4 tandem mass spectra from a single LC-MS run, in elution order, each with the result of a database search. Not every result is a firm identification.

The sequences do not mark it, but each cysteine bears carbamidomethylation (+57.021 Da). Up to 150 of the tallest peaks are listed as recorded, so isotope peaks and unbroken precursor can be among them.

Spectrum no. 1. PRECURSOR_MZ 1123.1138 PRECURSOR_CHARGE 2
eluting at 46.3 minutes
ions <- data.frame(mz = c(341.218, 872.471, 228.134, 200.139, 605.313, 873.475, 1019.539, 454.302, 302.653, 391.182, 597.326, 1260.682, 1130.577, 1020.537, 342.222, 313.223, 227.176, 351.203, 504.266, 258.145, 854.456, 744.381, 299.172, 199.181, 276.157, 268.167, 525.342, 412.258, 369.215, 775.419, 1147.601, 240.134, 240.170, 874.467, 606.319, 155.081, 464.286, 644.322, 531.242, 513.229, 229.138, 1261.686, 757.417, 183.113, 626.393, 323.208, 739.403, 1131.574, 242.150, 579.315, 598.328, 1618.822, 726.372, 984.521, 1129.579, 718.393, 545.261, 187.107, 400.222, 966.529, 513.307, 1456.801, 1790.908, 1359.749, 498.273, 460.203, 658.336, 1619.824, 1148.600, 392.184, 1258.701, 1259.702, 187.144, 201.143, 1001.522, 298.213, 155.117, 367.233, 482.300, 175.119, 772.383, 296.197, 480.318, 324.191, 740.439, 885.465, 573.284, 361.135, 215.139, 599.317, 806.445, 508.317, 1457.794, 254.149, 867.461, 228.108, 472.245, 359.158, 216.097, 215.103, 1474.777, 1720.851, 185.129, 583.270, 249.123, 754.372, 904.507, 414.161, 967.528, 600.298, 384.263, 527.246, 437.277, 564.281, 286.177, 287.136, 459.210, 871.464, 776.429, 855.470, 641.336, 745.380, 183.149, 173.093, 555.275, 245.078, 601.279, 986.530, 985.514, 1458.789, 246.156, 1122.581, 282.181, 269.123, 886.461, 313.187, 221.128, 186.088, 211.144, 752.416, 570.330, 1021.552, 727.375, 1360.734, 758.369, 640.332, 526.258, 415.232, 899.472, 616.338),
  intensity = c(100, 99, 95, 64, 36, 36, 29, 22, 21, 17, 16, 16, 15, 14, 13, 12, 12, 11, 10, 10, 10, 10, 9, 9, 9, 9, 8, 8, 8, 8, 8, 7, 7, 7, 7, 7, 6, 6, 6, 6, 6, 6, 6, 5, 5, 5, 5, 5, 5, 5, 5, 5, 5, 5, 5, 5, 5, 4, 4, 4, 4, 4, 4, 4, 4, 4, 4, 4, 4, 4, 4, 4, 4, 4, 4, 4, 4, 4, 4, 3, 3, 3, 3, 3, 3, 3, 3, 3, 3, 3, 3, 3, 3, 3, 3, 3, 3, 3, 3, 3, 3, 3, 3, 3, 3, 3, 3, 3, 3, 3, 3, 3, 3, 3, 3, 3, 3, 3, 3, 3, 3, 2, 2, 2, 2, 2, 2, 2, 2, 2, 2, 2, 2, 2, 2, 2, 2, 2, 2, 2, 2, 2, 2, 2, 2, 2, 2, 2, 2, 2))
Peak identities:
m/z 155.081: internal PG
m/z 173.093: internal AT
m/z 185.129: internal IA
m/z 187.107: internal DV-CO
m/z 187.144: internal IT-CO
m/z 199.181: internal IL-CO
m/z 200.139: a2
m/z 201.143: a2 isotope
m/z 215.103: internal DV
m/z 215.139: internal IT
m/z 227.176: internal IL
m/z 228.134: b2
m/z 229.138: b2 isotope
m/z 242.150: internal IQ
m/z 245.078: internal DE
m/z 258.145: y2-H2O
m/z 268.167: internal PGI
m/z 276.157: y2
m/z 286.177: internal IAT
m/z 298.213: internal LIA
m/z 313.223: a3
m/z 323.208: b3-H2O
m/z 324.191: b3-NH3
m/z 341.218: b3
m/z 342.222: b3 isotope
m/z 359.158: internal GSDV
m/z 361.135: internal TGSD
m/z 369.215: internal PGIT
m/z 391.182: y3
m/z 392.184: y3 isotope
m/z 415.232: internal FPGI
m/z 437.277: b4-NH3
m/z 454.302: b4
m/z 459.210: internal TIDE
m/z 482.300: internal PGITI
m/z 504.266: y4
m/z 508.317: b5-NH3
m/z 525.342: b5
m/z 597.326: internal PGITID
m/z 598.328: internal PGITID isotope
m/z 605.313: y5
m/z 606.319: y5 isotope
m/z 626.393: b6
m/z 718.393: y6
m/z 775.419: y7
m/z 776.429: y7 isotope
m/z 854.456: y8-H2O
m/z 867.461: b9-H2O
m/z 872.471: y8
m/z 873.475: y8 isotope
m/z 885.465: b9
m/z 886.461: b9 isotope
m/z 966.529: b10-H2O
m/z 967.528: b10-H2O isotope
m/z 1001.522: y9-H2O
m/z 1019.539: y9
m/z 1020.537: y9 isotope
m/z 1129.579: y10-H2O
m/z 1130.577: y10-NH3
m/z 1131.574: y10-NH3 isotope
m/z 1147.601: y10
m/z 1148.600: y10 isotope
m/z 1260.682: y11
m/z 1261.686: y11 isotope
m/z 1359.749: y12
m/z 1474.777: y13
m/z 1618.822: y15
m/z 1619.824: y15 isotope
m/z 1790.908: y17
ID: NILIATGSDVIQFPGITIDEK as its M+1 isotope (prob. 0.99)
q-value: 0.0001
Species: Echinococcus multilocularis
Stretches of unproven order: N1-I2, G7-S8, E20-K21

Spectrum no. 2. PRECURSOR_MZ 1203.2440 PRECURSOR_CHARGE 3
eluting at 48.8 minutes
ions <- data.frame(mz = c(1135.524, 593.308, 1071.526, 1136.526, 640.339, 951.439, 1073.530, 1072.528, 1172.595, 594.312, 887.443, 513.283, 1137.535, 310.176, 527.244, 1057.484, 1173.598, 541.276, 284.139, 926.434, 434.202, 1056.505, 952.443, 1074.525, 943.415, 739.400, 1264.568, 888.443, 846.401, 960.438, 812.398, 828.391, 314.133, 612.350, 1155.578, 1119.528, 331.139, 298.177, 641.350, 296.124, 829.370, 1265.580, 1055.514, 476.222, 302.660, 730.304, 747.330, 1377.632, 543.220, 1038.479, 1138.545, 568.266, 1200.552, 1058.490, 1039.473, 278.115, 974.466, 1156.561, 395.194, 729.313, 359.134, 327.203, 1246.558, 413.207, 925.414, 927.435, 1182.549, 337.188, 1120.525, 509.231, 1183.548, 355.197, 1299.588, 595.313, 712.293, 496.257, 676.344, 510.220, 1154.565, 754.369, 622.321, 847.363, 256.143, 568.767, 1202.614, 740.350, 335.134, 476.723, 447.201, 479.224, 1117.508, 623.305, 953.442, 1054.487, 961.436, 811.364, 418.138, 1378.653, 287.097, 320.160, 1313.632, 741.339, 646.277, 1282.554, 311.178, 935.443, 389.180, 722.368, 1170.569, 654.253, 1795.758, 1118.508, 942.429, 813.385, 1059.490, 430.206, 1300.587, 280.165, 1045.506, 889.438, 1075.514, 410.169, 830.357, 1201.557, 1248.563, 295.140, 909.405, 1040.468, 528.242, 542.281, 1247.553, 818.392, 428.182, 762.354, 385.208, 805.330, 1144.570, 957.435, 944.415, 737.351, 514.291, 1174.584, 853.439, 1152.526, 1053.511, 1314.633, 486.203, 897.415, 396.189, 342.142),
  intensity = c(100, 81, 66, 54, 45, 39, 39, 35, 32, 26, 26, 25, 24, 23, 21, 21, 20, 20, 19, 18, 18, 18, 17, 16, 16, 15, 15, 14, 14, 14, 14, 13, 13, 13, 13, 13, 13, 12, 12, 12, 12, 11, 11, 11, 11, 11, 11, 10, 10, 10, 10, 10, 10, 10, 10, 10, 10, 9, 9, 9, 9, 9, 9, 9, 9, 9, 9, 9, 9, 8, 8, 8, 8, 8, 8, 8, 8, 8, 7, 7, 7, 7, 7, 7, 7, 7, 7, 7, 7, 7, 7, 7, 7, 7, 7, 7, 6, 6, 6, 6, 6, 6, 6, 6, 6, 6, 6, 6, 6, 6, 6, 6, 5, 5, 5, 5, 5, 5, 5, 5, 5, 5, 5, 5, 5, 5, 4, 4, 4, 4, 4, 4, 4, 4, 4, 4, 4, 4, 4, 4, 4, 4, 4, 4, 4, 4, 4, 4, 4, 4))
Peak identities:
m/z 256.143: internal PW-CO
m/z 278.115: internal YN
m/z 280.165: internal PIS-H2O
m/z 284.139: internal PW
m/z 287.097: internal GDN
m/z 296.124: internal PDT-H2O
m/z 298.177: internal PIS
m/z 310.176: y2
m/z 311.178: y2 isotope
m/z 314.133: internal PDT
m/z 320.160: b3
m/z 327.203: internal VNI
m/z 331.139: internal SGW
m/z 335.134: internal GYN
m/z 355.197: internal PISG
m/z 396.189: internal PSPN
m/z 418.138: internal GDNM
m/z 430.206: internal SGWV
m/z 434.202: b4
m/z 447.201: internal PWY
m/z 476.222: y7²⁺
m/z 476.723: y7²⁺ isotope
m/z 479.224: y3-NH3
m/z 496.257: y3
m/z 527.244: internal PDTVN
m/z 541.276: internal PISGW
m/z 542.281: internal PISGW isotope
m/z 543.220: internal PSPNM[Oxidation]
m/z 568.266: y9²⁺
m/z 568.767: y9²⁺ isotope
m/z 593.308: y4
m/z 594.312: y4 isotope
m/z 595.313: y4 2nd isotope
m/z 646.277: b6
m/z 676.344: y5-CH4SO
m/z 729.313: b7-H2O
m/z 730.304: b7-NH3
m/z 740.350: y5
m/z 747.330: b7
m/z 805.330: internal PNM[Oxidation]PWY
m/z 828.391: b8-H2O
m/z 829.370: b8-NH3
m/z 846.401: b8
m/z 887.443: y7-CH4SO
m/z 888.443: y7-CH4SO isotope
m/z 942.429: b9-H2O
m/z 943.415: b9-NH3
m/z 944.415: b9-NH3 isotope
m/z 951.439: y7
m/z 952.443: y7 isotope
m/z 953.442: y7 2nd isotope
m/z 960.438: b9
m/z 961.436: b9 isotope
m/z 974.466: y8-CH4SO
m/z 1038.479: y8
m/z 1039.473: y8 isotope
m/z 1040.468: y8 2nd isotope
m/z 1055.514: b10-H2O
m/z 1056.505: b10-NH3
m/z 1071.526: y9-CH4SO
m/z 1072.528: y9-CH4SO isotope
m/z 1073.530: b10
m/z 1074.525: b10 isotope
m/z 1117.508: y9-H2O
m/z 1118.508: y9-H2O isotope
m/z 1135.524: y9
m/z 1136.526: y9 isotope
m/z 1137.535: y9 2nd isotope
m/z 1138.545: y9 3rd isotope
m/z 1155.578: b11-NH3
m/z 1172.595: b11
m/z 1173.598: b11 isotope
m/z 1246.558: y10-H2O
m/z 1247.553: y10-H2O isotope
m/z 1248.563: y10-H2O 2nd isotope
m/z 1264.568: y10
m/z 1265.580: y10 isotope
m/z 1377.632: y11
ID: VGYNPDTVNIVPISGWVGDNMLEPSPNM[Oxidation]PWYK as its M+2 isotope (prob. 0.80) / VGYNPDTVNIVPISGWVGDN[Deamidated]MLEPSPNM[Oxidation]PWYK as its M+1 isotope (prob. 0.15)
A deamidated peptide is hard to tell from a heavier isotope of the unmodified one.

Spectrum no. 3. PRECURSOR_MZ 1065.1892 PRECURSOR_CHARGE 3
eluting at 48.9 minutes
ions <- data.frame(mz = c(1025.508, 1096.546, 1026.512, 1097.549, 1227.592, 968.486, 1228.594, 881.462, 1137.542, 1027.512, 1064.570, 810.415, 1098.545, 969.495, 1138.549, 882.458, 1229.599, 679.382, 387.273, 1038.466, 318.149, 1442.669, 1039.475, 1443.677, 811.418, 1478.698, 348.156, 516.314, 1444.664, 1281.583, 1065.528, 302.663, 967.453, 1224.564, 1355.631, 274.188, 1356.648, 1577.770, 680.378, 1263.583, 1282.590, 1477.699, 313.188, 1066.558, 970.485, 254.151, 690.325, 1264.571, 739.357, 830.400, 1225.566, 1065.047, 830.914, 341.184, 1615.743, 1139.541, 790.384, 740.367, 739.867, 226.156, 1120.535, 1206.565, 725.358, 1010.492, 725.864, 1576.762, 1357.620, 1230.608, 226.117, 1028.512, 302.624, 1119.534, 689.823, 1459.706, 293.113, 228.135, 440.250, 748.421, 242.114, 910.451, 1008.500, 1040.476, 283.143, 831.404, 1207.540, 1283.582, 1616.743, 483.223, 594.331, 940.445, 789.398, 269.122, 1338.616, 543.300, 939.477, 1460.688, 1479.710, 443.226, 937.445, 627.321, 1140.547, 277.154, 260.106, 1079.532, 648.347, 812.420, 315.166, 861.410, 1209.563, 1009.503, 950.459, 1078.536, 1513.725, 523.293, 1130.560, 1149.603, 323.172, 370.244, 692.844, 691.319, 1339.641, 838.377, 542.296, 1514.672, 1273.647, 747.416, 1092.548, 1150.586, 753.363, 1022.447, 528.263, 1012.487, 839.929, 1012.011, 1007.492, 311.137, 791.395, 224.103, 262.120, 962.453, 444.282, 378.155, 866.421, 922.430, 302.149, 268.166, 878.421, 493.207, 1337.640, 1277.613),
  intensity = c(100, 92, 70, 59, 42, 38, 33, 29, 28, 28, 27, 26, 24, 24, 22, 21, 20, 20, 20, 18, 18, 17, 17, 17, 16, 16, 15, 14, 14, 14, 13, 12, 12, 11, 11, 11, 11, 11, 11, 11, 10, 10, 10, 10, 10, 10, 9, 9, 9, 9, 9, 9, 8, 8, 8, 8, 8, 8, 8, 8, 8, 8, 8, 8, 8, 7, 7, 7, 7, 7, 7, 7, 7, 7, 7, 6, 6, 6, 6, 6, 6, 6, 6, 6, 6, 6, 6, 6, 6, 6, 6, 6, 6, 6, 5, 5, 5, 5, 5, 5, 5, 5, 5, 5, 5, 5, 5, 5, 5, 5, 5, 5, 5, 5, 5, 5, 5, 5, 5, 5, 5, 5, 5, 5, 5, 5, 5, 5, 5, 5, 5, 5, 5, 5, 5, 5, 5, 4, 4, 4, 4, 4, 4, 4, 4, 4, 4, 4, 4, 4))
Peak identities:
m/z 224.103: internal SGP-H2O
m/z 242.114: internal SGP
m/z 254.151: internal GPV
m/z 260.106: internal QM
m/z 274.188: y2
m/z 283.143: internal FY-CO
m/z 293.113: internal YE
m/z 311.137: internal FY
m/z 315.166: internal AVSG
m/z 341.184: internal VSGP
m/z 348.156: b3
m/z 370.244: y3-NH3
m/z 387.273: y3
m/z 483.223: internal YGYV
m/z 493.207: b4-H2O
m/z 516.314: y4
m/z 679.382: y5
m/z 689.823: b13²⁺
m/z 690.325: b13²⁺ isotope
m/z 739.357: b14²⁺
m/z 810.415: y6
m/z 811.418: y6 isotope
m/z 812.420: y6 2nd isotope
m/z 830.400: b16-H2O²⁺
m/z 881.462: y7
m/z 882.458: y7 isotope
m/z 950.459: y8-H2O
m/z 968.486: y8
m/z 969.495: y8 isotope
m/z 1007.492: y9-H2O
m/z 1008.500: y9-NH3
m/z 1009.503: y9-NH3 isotope
m/z 1025.508: y9
m/z 1026.512: y9 isotope
m/z 1027.512: y9 2nd isotope
m/z 1028.512: y9 3rd isotope
m/z 1038.466: b9
m/z 1039.475: b9 isotope
m/z 1040.476: b9 2nd isotope
m/z 1078.536: y10-H2O
m/z 1079.532: y10-NH3
m/z 1096.546: y10
m/z 1097.549: y10 isotope
m/z 1098.545: y10 2nd isotope
m/z 1119.534: b10-H2O
m/z 1120.535: b10-H2O isotope
m/z 1137.542: b10
m/z 1138.549: b10 isotope
m/z 1206.565: b11-H2O
m/z 1209.563: y11-H2O
m/z 1224.564: b11
m/z 1225.566: b11 isotope
m/z 1227.592: y11
m/z 1228.594: y11 isotope
m/z 1229.599: y11 2nd isotope
m/z 1230.608: y11 3rd isotope
m/z 1263.583: b12-H2O
m/z 1281.583: b12
m/z 1282.590: b12 isotope
m/z 1283.582: b12 2nd isotope
m/z 1337.640: y12-H2O
m/z 1338.616: y12-NH3
m/z 1355.631: y12
m/z 1442.669: y13
m/z 1443.677: y13 isotope
m/z 1459.706: b14-H2O
m/z 1477.699: b14
m/z 1478.698: b14 isotope
m/z 1479.710: b14 2nd isotope
m/z 1513.725: y14
m/z 1576.762: b15
m/z 1577.770: b15 isotope
ID: EAFYGYVHAVSGPVVTASQMAGSAMYELVR as its M+3 isotope (prob. 0.99)
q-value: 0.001
Species: Echinococcus multilocularis
Stretches of unproven order: E1-F3, Y4-A9, V29-R30

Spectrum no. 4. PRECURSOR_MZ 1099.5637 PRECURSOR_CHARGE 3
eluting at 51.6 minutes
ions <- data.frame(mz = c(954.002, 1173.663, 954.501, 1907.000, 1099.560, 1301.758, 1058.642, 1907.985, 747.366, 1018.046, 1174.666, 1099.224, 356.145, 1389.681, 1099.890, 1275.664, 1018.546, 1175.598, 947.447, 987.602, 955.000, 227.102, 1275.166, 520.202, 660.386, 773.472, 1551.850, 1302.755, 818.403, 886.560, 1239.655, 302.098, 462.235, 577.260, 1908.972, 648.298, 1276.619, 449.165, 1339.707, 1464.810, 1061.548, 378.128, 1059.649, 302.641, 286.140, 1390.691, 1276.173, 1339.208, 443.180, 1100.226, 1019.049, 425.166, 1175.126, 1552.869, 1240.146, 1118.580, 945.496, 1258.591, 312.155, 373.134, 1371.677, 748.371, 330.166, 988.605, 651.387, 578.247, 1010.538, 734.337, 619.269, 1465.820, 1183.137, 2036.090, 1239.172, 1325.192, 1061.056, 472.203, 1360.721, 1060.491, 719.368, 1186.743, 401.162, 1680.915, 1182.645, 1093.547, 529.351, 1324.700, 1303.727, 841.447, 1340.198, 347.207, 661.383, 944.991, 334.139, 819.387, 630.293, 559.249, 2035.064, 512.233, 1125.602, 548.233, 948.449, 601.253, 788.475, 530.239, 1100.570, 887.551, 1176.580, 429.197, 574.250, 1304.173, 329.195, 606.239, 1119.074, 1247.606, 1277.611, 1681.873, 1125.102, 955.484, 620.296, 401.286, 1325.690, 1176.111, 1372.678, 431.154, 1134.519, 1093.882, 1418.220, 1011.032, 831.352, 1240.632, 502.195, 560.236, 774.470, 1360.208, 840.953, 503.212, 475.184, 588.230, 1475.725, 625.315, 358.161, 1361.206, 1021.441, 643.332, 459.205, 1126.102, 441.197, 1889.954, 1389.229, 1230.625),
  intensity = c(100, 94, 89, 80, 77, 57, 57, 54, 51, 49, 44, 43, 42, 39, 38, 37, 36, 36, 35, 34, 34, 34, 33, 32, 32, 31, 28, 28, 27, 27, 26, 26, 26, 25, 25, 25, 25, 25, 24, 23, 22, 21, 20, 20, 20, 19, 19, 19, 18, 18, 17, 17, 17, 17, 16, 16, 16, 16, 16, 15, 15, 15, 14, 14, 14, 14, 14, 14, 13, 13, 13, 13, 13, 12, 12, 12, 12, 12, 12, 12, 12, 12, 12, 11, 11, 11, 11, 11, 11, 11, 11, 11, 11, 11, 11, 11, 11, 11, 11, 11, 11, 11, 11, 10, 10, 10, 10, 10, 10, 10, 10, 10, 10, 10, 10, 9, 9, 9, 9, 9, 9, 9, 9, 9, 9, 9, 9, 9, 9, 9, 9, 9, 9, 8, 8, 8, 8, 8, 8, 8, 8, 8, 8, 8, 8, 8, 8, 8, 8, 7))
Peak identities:
m/z 227.102: internal PE
m/z 286.140: internal DAV
m/z 302.098: internal DDA
m/z 312.155: internal LDT-H2O
m/z 329.195: b3-H2O
m/z 330.166: internal LDT
m/z 334.139: internal AFD
m/z 347.207: b3
m/z 356.145: internal PEE
m/z 358.161: internal ELD
m/z 378.128: internal FDD
m/z 401.286: y3
m/z 429.197: internal AELD
m/z 443.180: internal PEES
m/z 449.165: internal AFDD
m/z 459.205: internal ELDT
m/z 462.235: b4
m/z 529.351: y4
m/z 559.249: b5-H2O
m/z 560.236: b5-NH3
m/z 577.260: b5
m/z 606.239: internal PEESY
m/z 630.293: b6-H2O
m/z 648.298: b6
m/z 651.387: y11²⁺
m/z 660.386: y5
m/z 719.368: a7
m/z 734.337: internal PEESYK
m/z 747.366: b7
m/z 748.371: b7 isotope
m/z 773.472: y6
m/z 774.470: y6 isotope
m/z 818.403: b8
m/z 840.953: y14²⁺
m/z 886.560: y7
m/z 944.991: y16-H2O²⁺
m/z 945.496: y16-NH3²⁺
m/z 947.447: b9
m/z 948.449: b9 isotope
m/z 954.002: y16²⁺
m/z 954.501: y16²⁺ isotope
m/z 955.000: y16²⁺ 2nd isotope
m/z 987.602: y8
m/z 988.605: y8 isotope
m/z 1010.538: y17²⁺
m/z 1011.032: y17²⁺ isotope
m/z 1058.642: y9
m/z 1059.649: y9 isotope
m/z 1061.056: y18²⁺
m/z 1093.547: prec-NH3³⁺
m/z 1093.882: prec-NH3³⁺ isotope
m/z 1099.224: prec³⁺
m/z 1099.560: prec³⁺ isotope
m/z 1099.890: prec³⁺ 2nd isotope
m/z 1100.226: prec³⁺ 3rd isotope
m/z 1118.580: y19²⁺
m/z 1119.074: y19²⁺ isotope
m/z 1173.663: y10
m/z 1174.666: y10 isotope
m/z 1175.126: y20²⁺
m/z 1230.625: y21-H2O²⁺
m/z 1239.655: y21²⁺
m/z 1258.591: b12-H2O
m/z 1275.166: y22²⁺
m/z 1275.664: y22²⁺ isotope
m/z 1276.173: y22²⁺ 2nd isotope
m/z 1276.619: b12
m/z 1277.611: b12 isotope
m/z 1301.758: y11
m/z 1302.755: y11 isotope
m/z 1324.700: y23²⁺
m/z 1325.192: y23²⁺ isotope
m/z 1325.690: y23²⁺ 2nd isotope
m/z 1360.208: y24²⁺
m/z 1360.721: y24²⁺ isotope
m/z 1371.677: b13-H2O
m/z 1372.678: b13-H2O isotope
m/z 1389.681: b13
m/z 1390.691: b13 isotope
m/z 1464.810: y12
m/z 1465.820: y12 isotope
m/z 1551.850: y13
m/z 1680.915: y14
m/z 1889.954: y16-NH3
m/z 1907.000: y16
ID: KAFDDAVAELDTLPEESYKDATLIMQLLR as its M+1 isotope (prob. 0.99)
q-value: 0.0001
Species: Echinococcus multilocularis
Stretches of unproven order: K1-F3, P14-E15, L27-R29

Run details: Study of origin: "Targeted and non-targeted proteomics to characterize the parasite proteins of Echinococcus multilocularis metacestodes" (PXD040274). The specimen is from Echinococcus multilocularis. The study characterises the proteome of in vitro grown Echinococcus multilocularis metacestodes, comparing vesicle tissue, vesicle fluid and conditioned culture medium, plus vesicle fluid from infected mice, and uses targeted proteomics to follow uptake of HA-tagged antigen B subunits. Experimental condition: material: metacestode vesicle tissue; method: nanoLC C18, Q Exactive, data-dependent label-free. Cleaved with trypsin. Precursor fragmentation: HCD.